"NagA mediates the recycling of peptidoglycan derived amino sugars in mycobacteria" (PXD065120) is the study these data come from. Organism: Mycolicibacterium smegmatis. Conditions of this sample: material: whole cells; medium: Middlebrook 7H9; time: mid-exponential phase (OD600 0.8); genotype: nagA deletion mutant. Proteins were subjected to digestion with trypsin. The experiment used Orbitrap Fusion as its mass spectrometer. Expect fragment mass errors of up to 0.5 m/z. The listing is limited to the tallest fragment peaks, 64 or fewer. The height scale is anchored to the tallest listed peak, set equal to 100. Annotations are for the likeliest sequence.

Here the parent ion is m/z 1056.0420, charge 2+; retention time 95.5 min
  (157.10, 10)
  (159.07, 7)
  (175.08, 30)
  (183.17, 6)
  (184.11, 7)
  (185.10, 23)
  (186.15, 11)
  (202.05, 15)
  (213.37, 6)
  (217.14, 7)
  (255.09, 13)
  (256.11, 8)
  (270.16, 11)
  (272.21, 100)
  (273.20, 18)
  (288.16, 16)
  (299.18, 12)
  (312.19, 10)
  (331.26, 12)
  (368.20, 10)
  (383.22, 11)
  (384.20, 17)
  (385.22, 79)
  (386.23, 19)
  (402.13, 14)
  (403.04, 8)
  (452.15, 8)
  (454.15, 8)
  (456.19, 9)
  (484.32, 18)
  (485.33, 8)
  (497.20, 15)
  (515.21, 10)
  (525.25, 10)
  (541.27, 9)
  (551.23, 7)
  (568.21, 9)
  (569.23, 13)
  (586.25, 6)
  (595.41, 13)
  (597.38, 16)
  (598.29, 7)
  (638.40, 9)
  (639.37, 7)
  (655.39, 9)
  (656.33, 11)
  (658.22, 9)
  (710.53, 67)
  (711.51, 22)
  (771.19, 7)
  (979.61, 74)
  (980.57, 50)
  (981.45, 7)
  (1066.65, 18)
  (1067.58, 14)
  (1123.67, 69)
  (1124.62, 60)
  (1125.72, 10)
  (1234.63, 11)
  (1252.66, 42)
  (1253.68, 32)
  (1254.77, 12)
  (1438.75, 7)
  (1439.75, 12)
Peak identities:
157.10	a2 or y1-H2O
159.07	imm(W)
175.08	y1
185.10	b2
255.09	y2-NH3
272.21	y2
299.18	b3
368.20	b4-H2O or y3-NH3
385.22	y3
386.23	b4
484.32	y4
497.20	b5-H2O
515.21	b5
568.21	b6-H2O
569.23	b6-NH3
586.25	b6
597.38	y5
598.29	y5 isotope
655.39	b7-H2O
656.33	b7-NH3
710.53	y6
711.51	y6 isotope
979.61	y9
980.57	y9 isotope
1066.65	y10
1067.58	y10 isotope
1123.67	y11
1124.62	y11 isotope
1252.66	y12
1253.68	y12 isotope
1438.75	y13
Ranked matches:
- LANSEASWEGSPGDLLVIPR, probability 99%
Molecular formula: C93H147N25O31; Calculated monoisotopic mass: 2110.0695 Da; Error: -0.0 ppm; Observed mass: 2110.069 Da; Order not shown by the fragments: L1-A2, P12-D14